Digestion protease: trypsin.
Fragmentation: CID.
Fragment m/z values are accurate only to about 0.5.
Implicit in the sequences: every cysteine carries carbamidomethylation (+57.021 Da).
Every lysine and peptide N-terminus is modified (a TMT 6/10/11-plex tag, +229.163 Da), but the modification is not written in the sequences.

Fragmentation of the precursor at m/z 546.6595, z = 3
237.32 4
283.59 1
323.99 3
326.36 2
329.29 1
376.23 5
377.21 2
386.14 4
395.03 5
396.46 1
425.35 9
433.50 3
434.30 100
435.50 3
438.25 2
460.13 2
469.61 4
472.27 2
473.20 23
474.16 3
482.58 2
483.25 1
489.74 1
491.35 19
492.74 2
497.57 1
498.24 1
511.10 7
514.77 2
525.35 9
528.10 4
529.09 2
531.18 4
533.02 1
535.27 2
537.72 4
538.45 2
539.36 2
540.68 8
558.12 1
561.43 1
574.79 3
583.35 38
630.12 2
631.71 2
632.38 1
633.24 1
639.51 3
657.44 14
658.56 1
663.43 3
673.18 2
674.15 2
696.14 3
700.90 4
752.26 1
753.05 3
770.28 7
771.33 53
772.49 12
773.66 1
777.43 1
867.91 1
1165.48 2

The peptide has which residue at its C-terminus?
K (lysine).

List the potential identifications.
LQSVNPPEAPK (prob. 99%)

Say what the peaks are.
376.23 -> y1, 473.20 -> y2, 237.32 -> y2(2+), 770.28 -> y5, 434.30 -> y6(2+), 491.35 -> y7(2+), 657.44 -> b4, 771.33 -> b5, 583.35 -> b9(2+), 425.35 -> y6-18(2+), 658.56 -> b4 13C, 772.49 -> b5 13C

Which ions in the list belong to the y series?
y1, y2, y5, y6 and y7.

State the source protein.
G-patch domain and KOW motifs-containing protein (Gpkow, Q56A08, Mus musculus), residues 55 to 65.